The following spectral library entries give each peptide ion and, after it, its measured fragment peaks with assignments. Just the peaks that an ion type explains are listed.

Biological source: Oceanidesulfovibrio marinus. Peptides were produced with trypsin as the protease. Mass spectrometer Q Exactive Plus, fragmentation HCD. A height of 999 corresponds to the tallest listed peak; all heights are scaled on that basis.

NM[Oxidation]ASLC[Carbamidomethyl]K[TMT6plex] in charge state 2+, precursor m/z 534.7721
133.043 36 C(cam) immonium
198.087 71 b2-64
230.170 190 tag ion
245.059 80 b2-17
262.085 358 b2
269.124 58 b3-64
315.111 17 b3-18
316.095 29 b3-17
333.122 82 b3
376.275 222 y1
402.144 55 b4-18
420.154 35 b4
502.771 999 precursor-64(2+)
649.390 172 y3
736.421 229 y4
807.459 250 y5
Certainty: probable, 95%